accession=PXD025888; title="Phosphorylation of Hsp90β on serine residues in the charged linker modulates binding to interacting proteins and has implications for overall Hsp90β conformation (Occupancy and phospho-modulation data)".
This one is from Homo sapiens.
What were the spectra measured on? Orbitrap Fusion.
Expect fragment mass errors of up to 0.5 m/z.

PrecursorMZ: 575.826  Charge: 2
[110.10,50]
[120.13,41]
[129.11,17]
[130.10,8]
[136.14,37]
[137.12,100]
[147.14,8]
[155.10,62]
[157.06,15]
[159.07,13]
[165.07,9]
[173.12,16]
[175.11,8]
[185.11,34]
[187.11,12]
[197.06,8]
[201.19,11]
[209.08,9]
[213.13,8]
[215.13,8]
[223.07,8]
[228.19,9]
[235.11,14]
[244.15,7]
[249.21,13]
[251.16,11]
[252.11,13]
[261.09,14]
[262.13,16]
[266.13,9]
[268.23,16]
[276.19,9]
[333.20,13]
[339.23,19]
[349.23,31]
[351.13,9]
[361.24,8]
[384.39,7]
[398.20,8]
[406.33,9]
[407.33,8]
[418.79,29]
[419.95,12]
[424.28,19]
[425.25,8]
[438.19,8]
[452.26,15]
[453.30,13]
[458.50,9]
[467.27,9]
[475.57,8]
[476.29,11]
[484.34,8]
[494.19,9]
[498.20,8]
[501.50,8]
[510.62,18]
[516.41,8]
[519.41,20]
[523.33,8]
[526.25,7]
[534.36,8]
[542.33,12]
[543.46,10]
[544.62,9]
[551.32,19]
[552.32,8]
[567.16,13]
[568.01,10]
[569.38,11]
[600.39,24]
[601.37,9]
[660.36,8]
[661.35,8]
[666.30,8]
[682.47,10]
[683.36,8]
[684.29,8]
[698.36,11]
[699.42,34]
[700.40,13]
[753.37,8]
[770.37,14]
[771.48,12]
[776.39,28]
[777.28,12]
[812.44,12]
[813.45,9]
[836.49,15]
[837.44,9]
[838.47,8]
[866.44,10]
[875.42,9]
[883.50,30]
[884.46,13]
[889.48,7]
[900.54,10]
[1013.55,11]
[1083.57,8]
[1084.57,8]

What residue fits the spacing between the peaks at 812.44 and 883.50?
Between the peaks lies a gap of 71.06, matching alanine (A), for which the residue mass is 71.04.

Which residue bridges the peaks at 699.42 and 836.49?
Spacing 137.07 -> histidine (H), residue mass 137.06.

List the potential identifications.
LSNHVFNALK(+8.01) 99%

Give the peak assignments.
155.10 y1; 268.23 y2; 339.23 y3; 453.30 y4; 600.39 y5; 699.42 y6; 836.49 y7; 418.79 y7^2; 519.41 y9^2; 201.19 b2; 452.26 b4; 551.32 b5; 698.36 b6; 812.44 b7; 883.50 b8; 137.12 y1-H2O; 251.16 y2-NH3; 534.36 b5-NH3; 866.44 b8-NH3; 173.12 a2; 424.28 a4; 110.10 imm(H); 120.13 imm(F); 552.32 b5 isotope; 601.37 y5 isotope; 700.40 y6 isotope; 837.44 y7 isotope; 884.46 b8 isotope

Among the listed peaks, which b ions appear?
b2, b4, b5, b6, b7 and b8.

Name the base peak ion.
Identity of m/z 137.12: y1-H2O - the last residue (K), charge 1+ after loss of water.

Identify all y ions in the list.
y1, y2, y3, y4, y5, y6, y7 and y9.

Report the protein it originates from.
Serine/threonine-protein kinase RIO3 (RIOK3, O14730), residues 198 to 207.